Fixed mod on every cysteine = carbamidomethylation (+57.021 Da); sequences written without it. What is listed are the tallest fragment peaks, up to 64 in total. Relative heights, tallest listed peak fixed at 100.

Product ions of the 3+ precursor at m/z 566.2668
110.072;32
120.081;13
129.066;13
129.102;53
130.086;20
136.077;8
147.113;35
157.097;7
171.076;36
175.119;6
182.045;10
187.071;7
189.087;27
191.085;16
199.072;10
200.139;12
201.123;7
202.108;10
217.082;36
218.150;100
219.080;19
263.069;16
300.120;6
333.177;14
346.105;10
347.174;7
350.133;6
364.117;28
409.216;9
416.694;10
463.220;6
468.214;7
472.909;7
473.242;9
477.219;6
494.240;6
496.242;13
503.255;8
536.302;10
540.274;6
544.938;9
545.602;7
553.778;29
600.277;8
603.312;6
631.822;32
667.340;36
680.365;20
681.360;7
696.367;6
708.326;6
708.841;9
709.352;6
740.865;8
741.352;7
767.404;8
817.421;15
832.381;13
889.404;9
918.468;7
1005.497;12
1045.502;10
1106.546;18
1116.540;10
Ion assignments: [(147.113, "y1"), (218.150, "y2"), (333.177, "y3"), (496.242, "y4"), (680.365, "y6"), (817.421, "y7"), (409.216, "y7 2+"), (918.468, "y8"), (1005.497, "y9"), (503.255, "y9 2+"), (1106.546, "y10"), (553.778, "y10 2+"), (603.312, "y11 2+"), (631.822, "y12 2+"), (667.340, "y13 2+"), (740.865, "y14 2+"), (494.240, "y14 3+"), (217.082, "b2"), (364.117, "b3"), (129.102, "y1-H2O"), (130.086, "y1-NH3"), (200.139, "y2-H2O"), (201.123, "y2-NH3"), (199.072, "b2-H2O"), (300.120, "b3-CH4SO"), (346.105, "b3-H2O"), (189.087, "a2"), (544.938, "precursor-CH4SO 3+"), (129.066, "int. AG"), (157.097, "int. GV"), (187.071, "int. DA"), (191.085, "int. M[+15.9949]A-CO"), (219.080, "int. M[+15.9949]A"), (263.069, "int. DM[+15.9949]"), (350.133, "int. AYD"), (463.220, "int. IAYD"), (110.072, "imm H"), (136.077, "imm Y")]
Ranked matches:
#1 TDM[+15.9949]AGVTSTHIAYDAK, probability 0.99
Modified residues: oxidation on M3
Chemical formula: C71H113N19O27S
Calculated mass: 1695.7774 Da
Precursor error: +0.7 ppm
Bond coverage: 13 of 15
Protein: Periplasmic binding family protein (C7S16_3639, A0AAW9D070)
Residues: 321-336
Measured neutral mass: 1695.779 Da
Order taken from the database: T1-D2, I11-A12

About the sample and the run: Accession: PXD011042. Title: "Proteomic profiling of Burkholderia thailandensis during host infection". Organisms in this study: Homo sapiens and Burkholderia thailandensis. Recorded for this sample: extract: total lysate (input); fraction: gel band 9. Proteolysis: trypsin. The peptides were measured on Q Exactive.